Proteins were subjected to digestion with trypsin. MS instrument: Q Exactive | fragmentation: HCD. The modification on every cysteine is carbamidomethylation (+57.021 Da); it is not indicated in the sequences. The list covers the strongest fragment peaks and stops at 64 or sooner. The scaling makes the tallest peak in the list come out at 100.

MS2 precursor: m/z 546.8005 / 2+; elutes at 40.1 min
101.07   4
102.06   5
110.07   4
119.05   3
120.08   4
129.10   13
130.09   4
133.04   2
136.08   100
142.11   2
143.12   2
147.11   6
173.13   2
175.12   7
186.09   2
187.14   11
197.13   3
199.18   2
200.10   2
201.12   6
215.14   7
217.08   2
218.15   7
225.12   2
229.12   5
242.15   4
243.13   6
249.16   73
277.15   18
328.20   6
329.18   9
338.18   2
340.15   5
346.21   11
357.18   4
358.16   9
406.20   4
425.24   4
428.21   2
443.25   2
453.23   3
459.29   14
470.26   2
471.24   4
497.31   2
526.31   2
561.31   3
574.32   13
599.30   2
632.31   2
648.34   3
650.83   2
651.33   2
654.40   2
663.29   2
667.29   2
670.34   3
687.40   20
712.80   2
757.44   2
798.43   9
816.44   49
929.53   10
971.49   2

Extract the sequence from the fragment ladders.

The precursor sits at m/z 546.8005 with charge 2+, so the neutral mass is 1091.586 Da.

The y ladder begins at 19.018 (water plus a proton) and is read from the C-terminus:
y1 147.11: +128.09 = K
y2 218.15: +71.04 = A
y3 346.21: +128.06 = Q
y4 459.29: +113.08 = L/I
y5 574.32: +115.03 = D
y6 687.40: +113.08 = L/I
y7 816.44: +129.04 = E
y8 929.53: +113.09 = L/I
Subtracting the last y ion from MH+: 163.06 = Y

The b ions, taken from the N-terminus, build up from a proton (1.007):
b2 277.15: +276.14 = a gap (could be L/I + Y, in either order)
b3 406.20: +129.05 = E

The peptide YLELDIQAK is the match, with a theoretical mass of 1091.586 Da. The steps do not tell L from I, so the letters chosen there are not shown by the ladders.

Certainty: 0.99
Fragment assignments:
136.08  imm(Y)
249.16  a2
816.44  y7
687.40  y6
277.15  b2
459.29  y4
574.32  y5
129.10  y1-H2O
346.21  y3
929.53  y8
798.43  y7-H2O
329.18  y3-NH3
358.16  internal ELD
215.14  internal LE-CO
218.15  y2
328.20  y3-H2O
147.11  y1
243.13  internal LE
201.12  y2-NH3
229.12  internal LD
340.15  internal ELD-H2O
102.06  imm(E)
471.24  internal LELD
101.07  imm(Q)
130.09  y1-NH3
357.18  internal DIQ
406.20  b3
242.15  internal IQ
225.12  internal LE-H2O
428.21  internal DIQA
200.10  internal QA
470.26  internal LDIQ